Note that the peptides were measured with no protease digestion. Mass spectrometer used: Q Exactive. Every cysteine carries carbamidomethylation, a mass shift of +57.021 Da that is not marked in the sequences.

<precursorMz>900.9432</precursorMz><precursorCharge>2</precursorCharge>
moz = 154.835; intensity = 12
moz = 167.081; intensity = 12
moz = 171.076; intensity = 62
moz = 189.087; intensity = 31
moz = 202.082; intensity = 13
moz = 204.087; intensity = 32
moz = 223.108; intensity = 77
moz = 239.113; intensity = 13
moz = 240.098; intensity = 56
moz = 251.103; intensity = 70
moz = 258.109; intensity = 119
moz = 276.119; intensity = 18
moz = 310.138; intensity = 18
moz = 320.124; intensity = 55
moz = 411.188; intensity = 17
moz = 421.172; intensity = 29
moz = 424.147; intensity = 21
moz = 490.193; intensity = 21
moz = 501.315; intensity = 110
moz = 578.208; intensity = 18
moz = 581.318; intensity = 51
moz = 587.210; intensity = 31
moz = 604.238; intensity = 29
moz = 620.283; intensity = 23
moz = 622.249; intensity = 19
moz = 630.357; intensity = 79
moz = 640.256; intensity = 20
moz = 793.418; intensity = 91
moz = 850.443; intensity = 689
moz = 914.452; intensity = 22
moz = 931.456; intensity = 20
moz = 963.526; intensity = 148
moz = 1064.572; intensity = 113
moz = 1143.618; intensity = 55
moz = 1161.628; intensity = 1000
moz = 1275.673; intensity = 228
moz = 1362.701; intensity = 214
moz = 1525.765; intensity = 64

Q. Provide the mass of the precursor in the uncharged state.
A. Result 1799.872 Da; calc: (m/z − 1.00728) × 2.

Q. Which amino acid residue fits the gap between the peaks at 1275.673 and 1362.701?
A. The spacing comes out at 87.028. That corresponds to serine (S), residue mass 87.032.

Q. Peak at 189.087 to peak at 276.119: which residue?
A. They sit 87.032 apart, and that matches serine (S) (residue mass 87.032).

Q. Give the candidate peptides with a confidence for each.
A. TSSYSNPTIGYENRVL
Est. probability: 99%
Alternative assignments: none found

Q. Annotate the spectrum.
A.
171.076 → b2-H2O
189.087 → b2
202.082 → internal-SN
223.108 → internal-SY-CO
251.103 → internal-SY
258.109 → b3-H2O
276.119 → b3
421.172 → b4-H2O
501.315 → y4
581.318 → y10++
622.249 → b6-H2O
630.357 → y5
640.256 → b6
793.418 → y6
850.443 → y7
963.526 → y8
1064.572 → y9
1143.618 → y10-H2O
1161.628 → y10
1275.673 → y11
1362.701 → y12
1525.765 → y13

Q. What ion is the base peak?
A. You are looking at y10 at m/z 1161.628, which corresponds to the last 10 residues (PTIGYENRVL), charge 1+.

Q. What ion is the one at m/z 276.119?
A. The peak at m/z 276.119 is the ion b3, which here means the first 3 residues (TSS), charge 1+.

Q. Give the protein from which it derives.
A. Galectin-3-binding protein (Lgals3bp, Q07797, Mus musculus), residues 500 to 515.

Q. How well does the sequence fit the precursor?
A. The error is +1.6 ppm relative to the theoretical m/z of 900.9418.